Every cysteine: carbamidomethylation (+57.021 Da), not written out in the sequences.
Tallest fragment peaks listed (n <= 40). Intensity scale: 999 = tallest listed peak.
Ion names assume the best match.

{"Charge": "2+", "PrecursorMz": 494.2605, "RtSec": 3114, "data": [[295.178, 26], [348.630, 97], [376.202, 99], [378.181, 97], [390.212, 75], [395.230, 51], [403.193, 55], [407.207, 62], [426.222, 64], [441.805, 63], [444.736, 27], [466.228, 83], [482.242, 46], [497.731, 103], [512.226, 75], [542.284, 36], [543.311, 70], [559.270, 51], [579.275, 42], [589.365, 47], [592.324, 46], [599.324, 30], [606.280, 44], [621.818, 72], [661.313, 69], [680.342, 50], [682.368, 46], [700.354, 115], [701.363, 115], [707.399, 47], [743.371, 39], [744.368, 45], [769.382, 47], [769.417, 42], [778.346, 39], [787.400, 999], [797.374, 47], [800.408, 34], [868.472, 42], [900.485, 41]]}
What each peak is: 395.230 = y3 +TFK; 599.324 = y5 +GF; 787.400 = y7 +ST; 900.485 = y8 +I
Possible sequences:
1) SISTGFTFK 99%
Cleavages seen: 4 of 8
Observed mass: 986.506 Da
Residues whose order the peaks leave open: S3-T4, G5-F6, T7-K9

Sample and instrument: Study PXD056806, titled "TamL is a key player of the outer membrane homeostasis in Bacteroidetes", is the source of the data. Organism: Flavobacterium johnsoniae. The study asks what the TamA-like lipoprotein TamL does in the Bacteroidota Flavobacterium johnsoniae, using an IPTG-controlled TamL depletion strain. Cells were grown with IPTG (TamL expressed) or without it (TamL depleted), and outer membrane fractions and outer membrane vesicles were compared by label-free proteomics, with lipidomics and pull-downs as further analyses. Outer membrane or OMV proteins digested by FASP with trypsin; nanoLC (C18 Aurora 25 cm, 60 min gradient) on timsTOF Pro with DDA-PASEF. Sample conditions: medium: CYE medium. Cleaved with trypsin. These spectra were measured on timsTOF Pro.